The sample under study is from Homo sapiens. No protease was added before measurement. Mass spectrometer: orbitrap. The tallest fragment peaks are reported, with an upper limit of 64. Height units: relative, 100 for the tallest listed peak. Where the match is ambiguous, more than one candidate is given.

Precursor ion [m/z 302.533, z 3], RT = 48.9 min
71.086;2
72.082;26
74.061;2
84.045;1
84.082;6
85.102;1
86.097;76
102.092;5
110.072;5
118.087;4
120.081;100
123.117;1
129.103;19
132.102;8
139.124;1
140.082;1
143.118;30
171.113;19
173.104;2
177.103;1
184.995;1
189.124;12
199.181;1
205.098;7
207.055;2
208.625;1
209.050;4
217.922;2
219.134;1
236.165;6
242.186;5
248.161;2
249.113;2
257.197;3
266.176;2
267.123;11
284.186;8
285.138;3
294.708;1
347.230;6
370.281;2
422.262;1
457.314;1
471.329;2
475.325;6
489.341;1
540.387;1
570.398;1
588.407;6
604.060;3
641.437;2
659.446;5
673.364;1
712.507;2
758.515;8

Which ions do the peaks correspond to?
y1 (118.087), y2 (219.134), y3 (347.230), y4 (475.325), y5 (588.407), y5++ (294.708), y7 (758.515), b2 (205.098), y4-H2O (457.314), y5-H2O (570.398), a2 (177.103), internal GL-CO (143.118), internal GL (171.113), internal LK (242.186), internal KK (257.197), internal LKK (370.281), internal LKKT (471.329), immonium V (72.082), immonium T (74.061), immonium K-NH3 (84.082), immonium L/I (86.097), immonium F (120.081)

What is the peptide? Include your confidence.
FGLLKKTV
Confidence in the match: 99%

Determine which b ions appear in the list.
b2.